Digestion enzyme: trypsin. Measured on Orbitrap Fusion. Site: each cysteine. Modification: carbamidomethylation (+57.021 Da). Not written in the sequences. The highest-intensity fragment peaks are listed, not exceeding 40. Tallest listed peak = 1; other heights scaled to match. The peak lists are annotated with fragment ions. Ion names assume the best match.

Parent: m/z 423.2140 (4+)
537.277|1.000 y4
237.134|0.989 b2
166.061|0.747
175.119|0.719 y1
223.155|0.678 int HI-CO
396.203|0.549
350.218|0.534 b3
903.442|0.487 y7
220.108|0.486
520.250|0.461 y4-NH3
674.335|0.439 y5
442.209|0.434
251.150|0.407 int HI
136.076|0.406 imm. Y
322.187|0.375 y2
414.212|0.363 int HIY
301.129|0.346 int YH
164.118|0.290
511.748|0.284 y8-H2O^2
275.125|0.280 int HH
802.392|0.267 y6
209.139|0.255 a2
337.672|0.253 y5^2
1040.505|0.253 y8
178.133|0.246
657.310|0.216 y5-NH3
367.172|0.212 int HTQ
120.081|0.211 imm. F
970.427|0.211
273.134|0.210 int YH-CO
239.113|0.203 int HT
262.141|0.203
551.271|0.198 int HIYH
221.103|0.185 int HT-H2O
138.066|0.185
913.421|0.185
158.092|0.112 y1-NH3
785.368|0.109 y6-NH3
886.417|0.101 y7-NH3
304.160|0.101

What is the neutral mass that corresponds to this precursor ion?
The value is 1688.827 Da, the product of (m/z − 1.00728) and 4.

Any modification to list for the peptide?
Nope.

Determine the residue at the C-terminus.
R (arginine).

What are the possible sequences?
{"VHIYHHTQHNTFR": "99%"}

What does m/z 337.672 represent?
m/z 337.672 is due to y5^2, that is, the last 5 residues (HNTFR), charge 2+.